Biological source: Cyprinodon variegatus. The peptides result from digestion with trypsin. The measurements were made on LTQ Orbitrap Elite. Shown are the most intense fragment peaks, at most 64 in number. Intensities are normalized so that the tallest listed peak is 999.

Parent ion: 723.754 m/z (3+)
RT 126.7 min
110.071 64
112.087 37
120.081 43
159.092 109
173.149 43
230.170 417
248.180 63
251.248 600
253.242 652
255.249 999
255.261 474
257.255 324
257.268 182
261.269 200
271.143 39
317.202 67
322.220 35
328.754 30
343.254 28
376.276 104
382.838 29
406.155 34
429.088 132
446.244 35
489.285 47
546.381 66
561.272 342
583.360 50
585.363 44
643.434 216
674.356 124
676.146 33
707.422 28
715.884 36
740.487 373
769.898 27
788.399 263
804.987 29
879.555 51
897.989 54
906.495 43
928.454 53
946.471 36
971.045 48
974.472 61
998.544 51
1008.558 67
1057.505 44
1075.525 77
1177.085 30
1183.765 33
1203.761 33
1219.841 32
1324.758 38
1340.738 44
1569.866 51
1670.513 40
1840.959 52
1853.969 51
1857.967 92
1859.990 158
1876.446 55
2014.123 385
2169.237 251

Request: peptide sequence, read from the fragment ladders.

The 3+ precursor at m/z 723.754 corresponds to a neutral mass of 2168.240 Da.

y ladder, read from the C-terminal end, beginning with water plus a proton (19.018):
y1 376.276: +357.258 = K(+229.16)
y3 546.381: +170.105 = tentatively A + V, or G + L/I, order unknown
y4 643.434: +97.053 = P
y5 740.487: +97.053 = P
Whole peptide (MH+) minus the last y ion: 1428.76 = an unassigned stretch

b ladder, starting at 1.007 for a proton, read from the N-terminus:
b1 317.202: +316.195 = S with the terminal +229.16
b2 446.244: +129.042 = E
b3 561.272: +115.028 = D
b4 674.356: +113.084 = L/I
b5 788.399: +114.043 = N
b6 974.472: +186.073 = W
b7 1075.525: +101.053 = T

From b 1075.525, y 740.487 and the neutral mass: 354.24 = an unassigned stretch

Putting the steps together: (tmt)-SEDLNWT[354.24 Da]PP[170.105 Da]K(tmt). This is not a full sequence. Any L could be I.

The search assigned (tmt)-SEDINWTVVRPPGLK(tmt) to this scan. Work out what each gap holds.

354.24: VVR, 354.238 by calculation
170.105: GL, 170.106 by calculation
The peptide's calculated mass is 2168.236 Da.

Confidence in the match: 99%
Marked peaks:
R-NH3 immonium	112.09
W immonium	159.09
tag ion	230.17
b1	317.20
y4^2	322.22
y1	376.28
b2	446.24
y3	546.38
b3	561.27
y4	643.43
b4	674.36
y5	740.49
b5	788.40
y12^2	804.99
y6-NH3	879.56
b6	974.47
b7-H2O	1057.51
b7	1075.53
parent	2169.24